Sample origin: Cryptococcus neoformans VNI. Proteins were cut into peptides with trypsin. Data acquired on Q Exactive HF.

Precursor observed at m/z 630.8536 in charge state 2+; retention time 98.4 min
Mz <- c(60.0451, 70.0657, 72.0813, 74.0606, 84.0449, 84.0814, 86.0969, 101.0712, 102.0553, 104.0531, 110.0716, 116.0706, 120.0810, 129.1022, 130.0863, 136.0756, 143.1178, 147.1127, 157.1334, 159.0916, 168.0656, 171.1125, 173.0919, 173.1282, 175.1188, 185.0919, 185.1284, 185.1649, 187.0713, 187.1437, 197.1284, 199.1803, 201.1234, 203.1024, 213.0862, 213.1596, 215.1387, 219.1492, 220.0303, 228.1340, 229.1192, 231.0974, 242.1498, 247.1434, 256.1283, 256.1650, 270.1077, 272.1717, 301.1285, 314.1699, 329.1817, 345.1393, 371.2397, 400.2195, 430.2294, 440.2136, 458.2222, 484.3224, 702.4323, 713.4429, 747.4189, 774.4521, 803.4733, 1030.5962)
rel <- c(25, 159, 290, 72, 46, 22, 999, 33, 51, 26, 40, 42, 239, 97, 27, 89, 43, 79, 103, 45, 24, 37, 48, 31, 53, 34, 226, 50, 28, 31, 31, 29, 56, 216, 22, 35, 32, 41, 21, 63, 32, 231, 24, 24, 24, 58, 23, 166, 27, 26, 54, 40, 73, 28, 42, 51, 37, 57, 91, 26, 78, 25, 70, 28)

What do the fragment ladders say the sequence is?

For the precursor at m/z 630.8536 in charge state 2+, the neutral mass is 1259.693 Da.

y series from the C-terminal end, starting value H2O + H+ (19.018):
y1 175.1188: +156.1010 = R
y2 272.1717: +97.0529 = P
y3 371.2397: +99.0680 = V
y4 484.3224: +113.0827 = L/I
y6 702.4323: +218.1099 = a gap that may be A + F (this step gives no order)
y7 803.4733: +101.0410 = T
y? 1030.5962: +227.1229 = a gap that may be A + R, or L/I + N, or Q + V (this step gives no order)
The whole peptide (MH+) lies 230.10 above the last y ion, matching a gap that may be E + T, or M + V (this step gives no order)

b series from the N-terminal end, starting value H+ (1.007):
b2 231.0974: +230.0901 = a gap that may be E + T, or M + V (this step gives no order)
b? 345.1393: +114.0419 = a mass that would fit N, or G + G
b? 458.2222: +113.0829 = L/I

These singly charged ions give only part of the sequence: <gap 230.0901><gap 114.0419>LT<gap 218.1099>LVPR. L = Leu or Ile.

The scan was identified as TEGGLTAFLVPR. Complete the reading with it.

TE accounts for the 230.0901 gap (calc. 230.090).
GG accounts for the 114.0419 gap (calc. 114.043).
AF accounts for the 218.1099 gap (calc. 218.106).
The peptide's calculated mass is 1259.687 Da.

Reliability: 0.99
Fragment ions: 175.1188 y(1) | 272.1717 y(2) | 371.2397 y(3) | 484.3224 y(4) | 702.4323 y(6) | 803.4733 y(7) | 1030.5962 y(10) | 231.0974 b(2) | 345.1393 b(4) | 458.2222 b(5) | 213.0862 b(2)-18 | 270.1077 b(3)-18 | 440.2136 b(5)-18 | 74.0606 a(1) | 203.1024 a(2) | 430.2294 a(5) | 143.1178 internal GL-28 | 171.1125 internal GL | 173.0919 internal TA | 185.1649 internal LV-28 | 187.0713 internal EG | 187.1437 internal LT-28 | 197.1284 internal VP | 213.1596 internal LV | 215.1387 internal LT | 228.1340 internal GGL | 329.1817 internal GGLT | 70.0657 immonium P | 72.0813 immonium V | 84.0449 immonium E-18 | 86.0969 immonium L/I | 102.0553 immonium E | 120.0810 immonium F